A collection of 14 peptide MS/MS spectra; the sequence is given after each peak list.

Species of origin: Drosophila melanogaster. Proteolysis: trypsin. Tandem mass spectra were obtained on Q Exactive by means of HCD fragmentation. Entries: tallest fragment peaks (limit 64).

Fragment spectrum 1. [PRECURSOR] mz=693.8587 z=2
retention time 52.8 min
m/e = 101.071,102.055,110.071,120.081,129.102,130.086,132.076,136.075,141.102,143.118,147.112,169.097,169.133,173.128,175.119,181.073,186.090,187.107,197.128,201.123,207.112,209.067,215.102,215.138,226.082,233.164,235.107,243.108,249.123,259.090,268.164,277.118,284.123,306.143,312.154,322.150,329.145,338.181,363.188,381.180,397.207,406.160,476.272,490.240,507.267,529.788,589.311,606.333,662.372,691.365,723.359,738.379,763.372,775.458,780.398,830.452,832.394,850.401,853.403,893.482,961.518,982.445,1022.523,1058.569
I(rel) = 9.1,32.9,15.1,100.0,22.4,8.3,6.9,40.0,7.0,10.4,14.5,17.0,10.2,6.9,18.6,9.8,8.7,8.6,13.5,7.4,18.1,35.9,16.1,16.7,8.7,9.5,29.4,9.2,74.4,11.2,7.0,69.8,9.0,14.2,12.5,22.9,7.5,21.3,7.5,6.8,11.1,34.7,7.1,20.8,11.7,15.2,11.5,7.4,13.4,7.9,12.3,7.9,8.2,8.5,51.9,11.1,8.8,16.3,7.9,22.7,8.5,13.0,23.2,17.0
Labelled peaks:
y1 +K 147.112
y3 +TD 363.188
y4 +L 476.272
y6 +SV 662.372
y7 +L 775.458
y9 +GE 961.518
y10 +P 1058.569
y10++ 529.788
b2 +VD 215.102
b3 +N 329.145
y1-H2O 129.102
y1-NH3 130.086
a2 187.107
imm(E) 102.055
Likeliest peptide: VDNPGELSVLTDK - probable
Error: -0.7 ppm; Share of listed intensity explained: 17%; Cleavages seen: 8 of 12

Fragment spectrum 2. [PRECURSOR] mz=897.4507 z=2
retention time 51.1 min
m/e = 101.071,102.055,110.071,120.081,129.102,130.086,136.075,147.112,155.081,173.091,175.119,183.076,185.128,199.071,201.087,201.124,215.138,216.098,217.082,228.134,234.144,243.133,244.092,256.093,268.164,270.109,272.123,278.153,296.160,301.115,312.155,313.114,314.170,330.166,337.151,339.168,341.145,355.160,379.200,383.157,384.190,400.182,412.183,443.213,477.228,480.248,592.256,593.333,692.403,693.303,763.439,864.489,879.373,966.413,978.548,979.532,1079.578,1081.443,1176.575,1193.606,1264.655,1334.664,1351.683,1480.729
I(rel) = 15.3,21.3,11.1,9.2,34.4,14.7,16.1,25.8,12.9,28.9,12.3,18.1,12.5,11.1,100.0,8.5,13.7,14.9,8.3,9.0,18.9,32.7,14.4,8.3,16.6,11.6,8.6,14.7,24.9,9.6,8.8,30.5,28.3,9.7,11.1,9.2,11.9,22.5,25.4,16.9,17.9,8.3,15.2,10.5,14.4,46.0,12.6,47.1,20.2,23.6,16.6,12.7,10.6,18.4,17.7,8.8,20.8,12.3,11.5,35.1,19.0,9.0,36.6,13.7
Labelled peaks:
y1 +K 147.112
y2 +M 278.153
y3 +T 379.200
y4 +T 480.248
y5 +L 593.333
y6 +V 692.403
y7 +A 763.439
y8 +T 864.489
y10 +TN 1079.578
y11 +N 1193.606
y12 +A 1264.655
y13 +S 1351.683
y14 +E 1480.729
b2 +EA 201.087
b3 +L 314.170
b4 +E 443.213
y1-H2O 129.102
y1-NH3 130.086
y13-NH3 1334.664
b2-H2O 183.076
b3-H2O 296.160
a1 102.055
a2 173.091
internal AL 185.128
internal ES-H2O 199.071
internal LT 215.138
internal NT 216.098
internal ES 217.082
internal LE 243.133
internal LES-H2O 312.155
internal LES 330.166
Likeliest peptide: EALESANTNTAVLTTMK - confident
Error: -0.5 ppm; Share of listed intensity explained: 62%; Cleavages seen: 14 of 16; Protein: Charged multivesicular body protein 4 (shrb, Q8T0Q4)

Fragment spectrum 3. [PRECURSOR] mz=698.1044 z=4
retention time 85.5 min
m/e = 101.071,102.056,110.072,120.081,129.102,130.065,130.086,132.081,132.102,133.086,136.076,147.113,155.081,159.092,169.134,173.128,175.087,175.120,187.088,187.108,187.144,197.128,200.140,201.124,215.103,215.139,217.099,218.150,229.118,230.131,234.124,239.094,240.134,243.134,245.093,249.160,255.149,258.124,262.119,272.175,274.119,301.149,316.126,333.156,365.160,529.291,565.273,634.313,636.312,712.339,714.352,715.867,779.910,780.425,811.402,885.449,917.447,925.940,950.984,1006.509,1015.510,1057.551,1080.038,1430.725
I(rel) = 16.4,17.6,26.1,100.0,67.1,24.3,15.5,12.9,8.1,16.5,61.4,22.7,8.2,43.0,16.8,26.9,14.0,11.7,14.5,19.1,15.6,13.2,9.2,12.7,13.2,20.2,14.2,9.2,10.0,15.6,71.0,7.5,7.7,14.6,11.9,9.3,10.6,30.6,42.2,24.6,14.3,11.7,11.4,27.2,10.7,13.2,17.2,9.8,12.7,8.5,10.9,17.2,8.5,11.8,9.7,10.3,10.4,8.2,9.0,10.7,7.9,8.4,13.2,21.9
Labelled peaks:
y1 +K 147.113
y2 +A 218.150
y9 1057.551
y9++ 529.291
y12 +PFE 1430.725
y12++ 715.867
y13++ +K 779.910
b2 +NF 262.119
b3 +A 333.156
y1-H2O 129.102
y1-NH3 130.086
y2-H2O 200.140
y2-NH3 201.124
y17-NH3++ 1006.509
b2-NH3 245.093
b3-NH3 316.126
a2 234.124
imm(E) 102.056
imm(F) 120.081
imm(W) 159.092
Likeliest peptide: NFAWIEENNIKPFEGPWKEELAK - probable
Error: +0.9 ppm; Share of listed intensity explained: 45%; Cleavages seen: 7 of 22; Protein: Cytokine-like nuclear factor N-PAC (Ndf, Q8T079)

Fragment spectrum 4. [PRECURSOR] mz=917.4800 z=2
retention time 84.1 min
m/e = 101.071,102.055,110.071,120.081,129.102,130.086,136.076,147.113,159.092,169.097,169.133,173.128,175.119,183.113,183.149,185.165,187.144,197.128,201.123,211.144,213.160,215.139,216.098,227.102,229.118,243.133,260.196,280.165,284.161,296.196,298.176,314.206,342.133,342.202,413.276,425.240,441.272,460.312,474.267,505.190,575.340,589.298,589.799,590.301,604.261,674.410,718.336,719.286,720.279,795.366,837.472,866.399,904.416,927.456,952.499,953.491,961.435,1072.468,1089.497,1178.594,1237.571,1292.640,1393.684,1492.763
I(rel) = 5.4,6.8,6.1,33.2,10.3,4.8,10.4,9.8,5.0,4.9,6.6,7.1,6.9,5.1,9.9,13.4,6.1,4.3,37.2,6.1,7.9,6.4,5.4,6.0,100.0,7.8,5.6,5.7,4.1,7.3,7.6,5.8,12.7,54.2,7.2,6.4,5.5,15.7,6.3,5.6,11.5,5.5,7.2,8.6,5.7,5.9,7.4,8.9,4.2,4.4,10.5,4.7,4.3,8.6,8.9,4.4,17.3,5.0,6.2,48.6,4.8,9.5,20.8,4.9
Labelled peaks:
y1 +K 147.113
y2 +L 260.196
y4 +SL 460.312
y5 +D 575.340
y6 +V 674.410
y7 +Y 837.472
y8 +D 952.499
y10 +PE 1178.594
y10++ 589.799
y11 +N 1292.640
y12 +T 1393.684
y13 +V 1492.763
b2 +VE 229.118
b3 +L 342.202
b4 +V 441.272
y1-H2O 129.102
y1-NH3 130.086
a2 201.123
a3 314.206
a4 413.276
internal LV-CO 185.165
internal LV 213.160
internal EL-CO 215.139
internal TN 216.098
internal PE 227.102
internal EL 243.133
internal PEDY 505.190
internal PEDYV 604.261
internal PEDYVD 719.286
imm(E) 102.055
imm(Y) 136.076
y10++ isotope 590.301
Likeliest peptide: VELVTNPEDYVDSLLK - confident
Error: +2.6 ppm; Share of listed intensity explained: 67%; Cleavages seen: 12 of 15; Protein: Nucleolar GTP-binding protein 2 (Ns2, Q7JXU4)

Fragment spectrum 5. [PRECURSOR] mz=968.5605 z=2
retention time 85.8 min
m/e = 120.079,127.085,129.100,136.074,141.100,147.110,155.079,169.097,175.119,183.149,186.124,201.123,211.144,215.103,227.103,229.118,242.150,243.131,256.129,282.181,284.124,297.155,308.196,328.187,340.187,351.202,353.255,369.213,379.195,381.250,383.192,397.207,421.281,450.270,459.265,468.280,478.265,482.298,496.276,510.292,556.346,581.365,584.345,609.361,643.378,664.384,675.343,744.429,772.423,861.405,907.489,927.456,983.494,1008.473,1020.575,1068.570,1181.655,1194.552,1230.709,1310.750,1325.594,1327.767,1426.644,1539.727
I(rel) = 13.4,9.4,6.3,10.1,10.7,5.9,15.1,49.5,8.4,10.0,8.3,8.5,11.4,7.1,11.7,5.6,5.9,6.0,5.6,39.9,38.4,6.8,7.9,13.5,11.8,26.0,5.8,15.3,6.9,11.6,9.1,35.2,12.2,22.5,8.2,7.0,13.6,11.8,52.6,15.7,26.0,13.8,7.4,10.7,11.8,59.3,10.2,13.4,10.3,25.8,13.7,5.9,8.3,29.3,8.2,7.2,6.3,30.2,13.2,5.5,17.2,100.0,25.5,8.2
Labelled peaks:
y1 +K 147.110
y5 556.346
y6 +S 643.378
y7 +T 744.429
y8 +Y 907.489
y9 +L 1020.575
y11 +PL 1230.709
y12 +P 1327.767
y12++ 664.384
b2 +VD 215.103
b3 +L 328.187
b5 +PA 496.276
b6 +L 609.361
b5-H2O 478.265
a5 468.280
a6 581.365
internal SPA 256.129
internal LPA 282.181
internal PAQ 297.155
internal LPP 308.196
internal DLPA 397.207
internal LPPL 421.281
internal PPLLY 584.345
imm(Y) 136.074
Likeliest peptide: VDLPALPPLLYTSPAQLK - confident
Error: -0.9 ppm; Share of listed intensity explained: 47%; Cleavages seen: 11 of 17; Protein: LD40415p (Dmel\CG14005, Q9VMM4)

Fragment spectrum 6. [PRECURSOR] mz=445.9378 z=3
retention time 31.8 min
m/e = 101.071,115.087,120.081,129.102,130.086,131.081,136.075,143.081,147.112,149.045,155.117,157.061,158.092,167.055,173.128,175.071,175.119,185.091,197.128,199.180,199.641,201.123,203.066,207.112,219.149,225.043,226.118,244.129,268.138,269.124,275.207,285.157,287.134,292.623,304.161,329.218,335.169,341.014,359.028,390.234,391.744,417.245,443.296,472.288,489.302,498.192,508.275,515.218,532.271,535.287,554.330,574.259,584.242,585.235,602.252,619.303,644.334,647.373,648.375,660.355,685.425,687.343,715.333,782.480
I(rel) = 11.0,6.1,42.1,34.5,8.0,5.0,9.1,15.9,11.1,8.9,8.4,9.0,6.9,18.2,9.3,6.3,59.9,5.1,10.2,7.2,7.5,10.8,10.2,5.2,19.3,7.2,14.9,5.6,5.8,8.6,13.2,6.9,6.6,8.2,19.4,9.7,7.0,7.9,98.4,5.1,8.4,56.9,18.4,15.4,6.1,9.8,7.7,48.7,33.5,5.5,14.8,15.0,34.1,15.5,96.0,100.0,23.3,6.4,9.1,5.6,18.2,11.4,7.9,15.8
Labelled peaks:
y1 +K 147.112
y2 +K 275.207
y3 +D 390.234
y4 +V 489.302
y6 +PV 685.425
y7 +P 782.480
y7++ 391.744
b3 +KLS 329.218
b5 +PQ 554.330
y1-H2O 129.102
y1-NH3 130.086
imm(Q) 101.071
Likeliest peptide: KLSPQPPVVDKK - probable
Error: -0.5 ppm; Share of listed intensity explained: 14%; Cleavages seen: 7 of 11

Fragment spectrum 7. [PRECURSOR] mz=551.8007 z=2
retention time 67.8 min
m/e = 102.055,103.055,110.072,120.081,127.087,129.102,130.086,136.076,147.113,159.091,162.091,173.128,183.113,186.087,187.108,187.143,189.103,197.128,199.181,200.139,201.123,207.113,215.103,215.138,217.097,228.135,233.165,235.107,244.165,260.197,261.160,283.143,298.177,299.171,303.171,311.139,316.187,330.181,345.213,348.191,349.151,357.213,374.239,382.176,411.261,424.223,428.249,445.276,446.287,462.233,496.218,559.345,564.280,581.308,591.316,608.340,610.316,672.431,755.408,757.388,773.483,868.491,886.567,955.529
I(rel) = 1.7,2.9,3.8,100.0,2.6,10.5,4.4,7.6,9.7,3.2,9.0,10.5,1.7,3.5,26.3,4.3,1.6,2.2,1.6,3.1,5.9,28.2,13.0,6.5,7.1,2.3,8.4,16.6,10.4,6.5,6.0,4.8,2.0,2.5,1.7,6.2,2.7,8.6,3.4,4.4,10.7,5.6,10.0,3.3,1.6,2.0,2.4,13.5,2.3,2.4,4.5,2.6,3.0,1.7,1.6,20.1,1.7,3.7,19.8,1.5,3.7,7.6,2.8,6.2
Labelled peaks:
y1 +K 147.113
y2 +L 260.197
y3 +N 374.239
y4 +A 445.276
y5 +Y 608.340
y6 +F 755.408
y7 +L 868.491
y8 +S 955.529
b2 +FS 235.107
b3 +L 348.191
y1-H2O 129.102
y1-NH3 130.086
y3-NH3 357.213
y4-NH3 428.249
y5-NH3 591.316
b2-H2O 217.097
b3-H2O 330.181
a2 207.113
internal SL-CO 173.128
internal SL-H2O 183.113
internal AN 186.087
internal NL-CO 200.139
internal SL 201.123
internal NL 228.135
internal LF-CO 233.165
internal LF 261.160
internal FY-CO 283.143
internal ANL 299.171
internal FY 311.139
internal YAN 349.151
internal FYA 382.176
internal LFY 424.223
internal YANL 462.233
internal FYAN 496.218
imm(F) 120.081
imm(Y) 136.076
Likeliest peptide: FSLFYANLK - confident
Error: +0.9 ppm; Share of listed intensity explained: 75%; Cleavages seen: 8 of 8

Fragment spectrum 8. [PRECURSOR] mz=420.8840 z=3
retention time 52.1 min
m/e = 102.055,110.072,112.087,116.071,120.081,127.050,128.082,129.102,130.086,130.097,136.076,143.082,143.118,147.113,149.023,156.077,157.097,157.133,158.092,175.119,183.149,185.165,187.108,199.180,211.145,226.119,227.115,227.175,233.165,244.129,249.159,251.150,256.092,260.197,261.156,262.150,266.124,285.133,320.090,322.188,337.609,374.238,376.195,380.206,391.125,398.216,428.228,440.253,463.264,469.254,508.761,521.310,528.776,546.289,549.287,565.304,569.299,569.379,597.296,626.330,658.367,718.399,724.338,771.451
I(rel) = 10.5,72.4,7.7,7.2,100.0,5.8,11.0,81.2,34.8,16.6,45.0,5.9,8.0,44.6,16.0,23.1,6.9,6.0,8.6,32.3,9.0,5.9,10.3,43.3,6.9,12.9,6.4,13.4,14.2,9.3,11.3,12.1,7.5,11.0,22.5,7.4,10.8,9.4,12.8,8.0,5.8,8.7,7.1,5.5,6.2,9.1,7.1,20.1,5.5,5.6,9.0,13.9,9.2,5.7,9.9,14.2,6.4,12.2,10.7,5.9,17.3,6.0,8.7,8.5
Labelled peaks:
y1 +K 147.113
y2 +N 261.156
y3 +L 374.238
y4 +F 521.310
y5 +H 658.367
y6 +L 771.451
b2 +VG 157.097
y1-NH3 130.086
a2 129.102
a3 244.129
internal LH 251.150
internal HF 285.133
internal GDM(+15.99) 320.090
internal ALH 322.188
internal GDM(+15.99)A 391.125
internal LHF 398.216
internal ALHF 469.254
imm(H) 110.072
imm(F) 120.081
Likeliest peptide: VGDM(+15.99)ALHFLNK - confident
Error: -2.4 ppm; Share of listed intensity explained: 48%; Cleavages seen: 7 of 10; Protein: T-complex protein 1 subunit theta (CCT8, Q7K3J0)

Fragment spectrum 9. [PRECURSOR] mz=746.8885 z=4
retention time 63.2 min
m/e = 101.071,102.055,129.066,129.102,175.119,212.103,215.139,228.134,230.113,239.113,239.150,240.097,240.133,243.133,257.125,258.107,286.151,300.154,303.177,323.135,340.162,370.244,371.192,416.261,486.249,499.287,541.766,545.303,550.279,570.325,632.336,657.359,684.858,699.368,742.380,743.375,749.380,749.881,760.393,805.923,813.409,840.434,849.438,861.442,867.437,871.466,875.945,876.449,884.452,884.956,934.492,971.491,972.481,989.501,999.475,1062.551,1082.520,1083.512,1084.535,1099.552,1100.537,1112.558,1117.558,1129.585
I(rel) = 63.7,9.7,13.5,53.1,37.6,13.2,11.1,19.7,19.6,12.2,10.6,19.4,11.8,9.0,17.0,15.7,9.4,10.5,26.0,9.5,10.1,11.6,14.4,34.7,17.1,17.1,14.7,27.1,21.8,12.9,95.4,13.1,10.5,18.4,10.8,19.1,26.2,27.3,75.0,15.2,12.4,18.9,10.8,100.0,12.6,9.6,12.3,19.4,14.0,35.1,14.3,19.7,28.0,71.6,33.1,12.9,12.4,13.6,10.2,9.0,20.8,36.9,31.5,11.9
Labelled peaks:
y1 +R 175.119
y2 +Q 303.177
y3 +L 416.261
y4 +E 545.303
y5 +S 632.336
y6 +Q 760.393
y7 +T 861.442
y8 +Q 989.501
y9 +Q 1117.558
b3 +KQL 370.244
b4 +E 499.287
b5 +A 570.325
b6 +E 699.368
b7 +N 813.409
b8 +A 884.452
b9 +D 999.475
b10 +L 1112.558
b12++ +KQ 684.858
b13++ +E 749.380
b14++ +L 805.923
b15++ +S 849.438
b16++ +A 884.956
b17++ +V 934.492
b19++ +QQ 1062.551
b20+++ +T 742.380
y2-NH3 286.151
y6-NH3 743.375
y8-H2O 971.491
y8-NH3 972.481
y8-H2O++ 486.249
y9-H2O 1099.552
y9-NH3 1100.537
y9-H2O++ 550.279
b2-H2O 239.150
b2-NH3 240.133
b15-H2O++ 840.434
b16-H2O++ 875.945
b16-NH3++ 876.449
internal QT-H2O 212.103
internal LE-CO 215.139
internal VQ 228.134
internal QT 230.113
internal QE-H2O 240.097
internal LE 243.133
internal QQ 257.125
internal QE 258.107
internal ADL 300.154
internal QLE 371.192
imm(Q) 101.071
imm(E) 102.055
b13++ isotope 749.881
Likeliest peptide: KQLEAENADLKQELSAVQQTQSELQR - confident
Error: +1.3 ppm; Share of listed intensity explained: 87%; Cleavages seen: 22 of 25; Protein: Aluminum tubes, isoform G (alt, Q960Y8)

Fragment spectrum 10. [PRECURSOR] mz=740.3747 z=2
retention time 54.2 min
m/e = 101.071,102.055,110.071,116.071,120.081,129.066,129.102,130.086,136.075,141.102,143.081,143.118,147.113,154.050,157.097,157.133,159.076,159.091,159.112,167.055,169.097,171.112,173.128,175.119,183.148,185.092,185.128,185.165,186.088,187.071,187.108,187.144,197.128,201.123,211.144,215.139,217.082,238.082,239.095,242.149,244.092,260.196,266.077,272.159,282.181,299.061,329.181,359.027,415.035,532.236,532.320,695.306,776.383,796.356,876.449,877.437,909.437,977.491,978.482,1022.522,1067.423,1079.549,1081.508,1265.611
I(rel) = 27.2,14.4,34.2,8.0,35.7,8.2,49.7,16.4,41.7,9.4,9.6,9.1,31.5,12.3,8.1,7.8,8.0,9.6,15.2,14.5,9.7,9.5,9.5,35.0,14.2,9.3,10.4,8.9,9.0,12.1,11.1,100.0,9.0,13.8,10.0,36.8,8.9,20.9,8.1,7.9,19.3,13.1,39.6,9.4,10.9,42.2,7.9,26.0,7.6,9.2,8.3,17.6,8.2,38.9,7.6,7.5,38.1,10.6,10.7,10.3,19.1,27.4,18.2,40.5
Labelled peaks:
y1 +R 175.119
y5 695.306
y6 +T 796.356
y7 +L 909.437
y8 +L 1022.522
y9 +G 1079.549
y11 +GE 1265.611
b2 +TI 215.139
b3 +G 272.159
b2-H2O 197.128
a2 187.144
internal GEG 244.092
imm(E) 102.055
imm(Y) 136.075
Likeliest peptide: TIGEGLLTYNNER - confident
Error: -1.1 ppm; Share of listed intensity explained: 37%; Cleavages seen: 8 of 12; Protein: Ectopic P granules protein 5 homolog (Epg5, Q9VE34)

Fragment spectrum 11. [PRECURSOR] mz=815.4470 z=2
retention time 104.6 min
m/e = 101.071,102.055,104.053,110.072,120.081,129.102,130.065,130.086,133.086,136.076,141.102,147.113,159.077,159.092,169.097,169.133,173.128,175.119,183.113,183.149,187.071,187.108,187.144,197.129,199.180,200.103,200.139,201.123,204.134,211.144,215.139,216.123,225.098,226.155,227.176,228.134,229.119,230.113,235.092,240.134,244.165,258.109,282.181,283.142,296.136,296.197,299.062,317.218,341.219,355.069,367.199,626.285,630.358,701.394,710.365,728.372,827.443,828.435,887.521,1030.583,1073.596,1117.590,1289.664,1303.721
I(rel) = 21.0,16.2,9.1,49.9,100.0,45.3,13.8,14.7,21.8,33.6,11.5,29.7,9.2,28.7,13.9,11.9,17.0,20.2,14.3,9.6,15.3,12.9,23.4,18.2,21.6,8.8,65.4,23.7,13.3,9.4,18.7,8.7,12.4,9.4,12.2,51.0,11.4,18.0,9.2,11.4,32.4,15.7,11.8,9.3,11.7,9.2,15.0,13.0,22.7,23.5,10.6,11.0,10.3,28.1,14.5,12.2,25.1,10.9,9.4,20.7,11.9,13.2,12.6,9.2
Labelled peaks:
y1 +K 147.113
y2 +G 204.134
y3 +L 317.218
y8 887.521
y9 +W 1073.596
y11 +SE 1289.664
b2 +NL 228.134
b3 +L 341.219
y1-H2O 129.102
y1-NH3 130.086
y2-NH3 187.108
a2 200.139
imm(E) 102.055
imm(W) 159.092
Likeliest peptide: NLLSEWLENTLLGK - confident
Error: +1.3 ppm; Share of listed intensity explained: 28%; Cleavages seen: 7 of 13; Protein: Nuclear pore complex protein Nup98-Nup96 (Nup98-96, Q9VCH5)

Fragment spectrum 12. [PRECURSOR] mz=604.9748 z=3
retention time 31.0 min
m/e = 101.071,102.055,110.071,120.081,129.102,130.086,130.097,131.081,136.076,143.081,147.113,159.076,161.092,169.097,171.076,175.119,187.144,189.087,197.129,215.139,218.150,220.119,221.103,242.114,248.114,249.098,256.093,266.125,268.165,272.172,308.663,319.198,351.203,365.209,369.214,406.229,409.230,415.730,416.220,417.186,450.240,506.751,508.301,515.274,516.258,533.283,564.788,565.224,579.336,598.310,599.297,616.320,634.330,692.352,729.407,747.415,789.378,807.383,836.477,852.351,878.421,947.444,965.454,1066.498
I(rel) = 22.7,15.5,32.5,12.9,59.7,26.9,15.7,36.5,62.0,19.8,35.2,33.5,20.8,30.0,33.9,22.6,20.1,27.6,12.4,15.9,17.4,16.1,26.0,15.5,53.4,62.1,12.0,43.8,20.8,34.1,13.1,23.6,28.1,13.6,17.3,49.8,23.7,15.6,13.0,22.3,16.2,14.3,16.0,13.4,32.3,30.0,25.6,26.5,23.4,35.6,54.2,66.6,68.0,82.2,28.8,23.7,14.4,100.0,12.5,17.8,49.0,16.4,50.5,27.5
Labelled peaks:
y1 +K 147.113
y2 +A 218.150
y3 +T 319.198
y4 +S 406.229
y7 +GTQ 692.352
y8 +D 807.383
y9 +A 878.421
y10 +S 965.454
y11 +T 1066.498
b2 +QH 266.125
b5 +PAV 533.283
b6 +T 634.330
b7 +I 747.415
y1-H2O 129.102
y1-NH3 130.086
y8-H2O 789.378
y10-H2O 947.444
b2-H2O 248.114
b2-NH3 249.098
b4-NH3 417.186
b5-H2O 515.274
b5-NH3 516.258
b6-H2O 616.320
b6-H2O++ 308.663
b7-H2O 729.407
b7-H2O++ 365.209
b8-H2O++ 415.730
b8-NH3++ 416.220
a1 101.071
precursor-NH3+++ 599.297
internal SA-CO 131.081
internal SA 159.076
internal TS-CO 161.092
internal PA 169.097
internal TS-H2O 171.076
internal TI-CO 187.144
internal TS 189.087
internal TI-H2O 197.129
internal TI 215.139
internal PAV 268.165
internal PAVT 369.214
imm(H) 110.071
Likeliest peptide: QHPAVTITSADGTQSTAK - confident
Error: +0.7 ppm; Share of listed intensity explained: 74%; Cleavages seen: 12 of 17; Protein: LD22662p (SNF4Agamma, Q9VDD2)

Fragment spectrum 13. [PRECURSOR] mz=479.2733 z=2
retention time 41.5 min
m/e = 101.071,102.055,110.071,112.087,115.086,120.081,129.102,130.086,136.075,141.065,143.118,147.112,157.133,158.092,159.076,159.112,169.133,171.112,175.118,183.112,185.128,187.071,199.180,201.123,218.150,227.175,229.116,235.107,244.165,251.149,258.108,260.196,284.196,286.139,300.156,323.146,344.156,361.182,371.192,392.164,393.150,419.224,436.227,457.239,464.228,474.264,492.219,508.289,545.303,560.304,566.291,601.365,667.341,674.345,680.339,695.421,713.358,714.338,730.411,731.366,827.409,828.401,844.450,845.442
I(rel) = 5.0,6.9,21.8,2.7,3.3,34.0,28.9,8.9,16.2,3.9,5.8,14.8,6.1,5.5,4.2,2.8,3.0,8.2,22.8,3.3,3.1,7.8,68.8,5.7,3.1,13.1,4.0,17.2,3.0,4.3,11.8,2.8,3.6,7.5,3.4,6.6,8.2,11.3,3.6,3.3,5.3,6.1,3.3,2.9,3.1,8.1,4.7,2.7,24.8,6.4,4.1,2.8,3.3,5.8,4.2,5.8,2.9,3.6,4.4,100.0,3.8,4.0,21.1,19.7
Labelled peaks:
y1 +R 175.118
y3 +GE 361.182
y4 +I 474.264
y5 +A 545.303
y6 +E 674.345
y7 +G 731.366
y8 +L 844.450
b2 +LL 227.175
b3 +G 284.196
y1-NH3 158.092
y3-NH3 344.156
y4-NH3 457.239
y7-H2O 713.358
y7-NH3 714.338
a2 199.180
internal LG-CO 143.118
internal AI-CO 157.133
internal GE-CO 159.076
internal LG 171.112
internal AI 185.128
internal GE 187.071
internal GEA 258.108
internal LGE 300.156
internal LGEA 371.192
imm(E) 102.055
imm(R-NH3) 112.087
Likeliest peptide: LLGEAIGER - confident
Error: +3.1 ppm; Share of listed intensity explained: 56%; Cleavages seen: 7 of 8

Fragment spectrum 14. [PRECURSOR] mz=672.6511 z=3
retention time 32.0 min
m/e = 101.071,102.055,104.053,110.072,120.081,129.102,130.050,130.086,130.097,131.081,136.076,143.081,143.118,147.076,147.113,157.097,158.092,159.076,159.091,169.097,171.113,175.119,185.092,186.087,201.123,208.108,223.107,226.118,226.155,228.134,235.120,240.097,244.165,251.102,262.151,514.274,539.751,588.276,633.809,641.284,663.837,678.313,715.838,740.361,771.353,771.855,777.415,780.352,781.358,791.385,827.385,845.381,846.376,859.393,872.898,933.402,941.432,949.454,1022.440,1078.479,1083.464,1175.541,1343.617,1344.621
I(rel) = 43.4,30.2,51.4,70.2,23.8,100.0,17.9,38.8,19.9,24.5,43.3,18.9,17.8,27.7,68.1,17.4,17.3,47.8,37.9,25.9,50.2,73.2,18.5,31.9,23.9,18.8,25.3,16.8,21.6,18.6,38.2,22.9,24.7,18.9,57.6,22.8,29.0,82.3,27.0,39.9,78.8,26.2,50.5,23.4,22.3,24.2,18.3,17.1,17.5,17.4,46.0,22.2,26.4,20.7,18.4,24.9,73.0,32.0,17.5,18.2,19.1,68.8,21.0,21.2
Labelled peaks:
y1 +R 175.119
y2 +S 262.151
y5 +SYE 641.284
y6 +V 740.361
y7 +S 827.385
y8 +N 941.432
y9 +H 1078.479
y9++ 539.751
y10 +P 1175.541
y10++ 588.276
y12 +PA 1343.617
y13++ +S 715.838
y14++ +E 780.352
y16++ +GQ 872.898
b2 +LG 171.113
y1-NH3 158.092
y14-H2O++ 771.353
y14-NH3++ 771.855
a2 143.118
a3 244.165
internal GT-CO 131.081
internal SP-CO 157.097
internal GT 159.076
internal PA 169.097
internal SP 185.092
internal GQ 186.087
internal SY-CO 223.107
internal PH 235.120
internal SY 251.102
imm(Q) 101.071
imm(E) 102.055
imm(H) 110.072
imm(Y) 136.076
y12 isotope 1344.621
Likeliest peptide: LGTGQESPAPHNSVSYESR - confident
Error: -1.5 ppm; Share of listed intensity explained: 58%; Cleavages seen: 13 of 18; Protein: Serine/threonine-protein kinase PRP4 homolog (Prp4k, X2JAG8)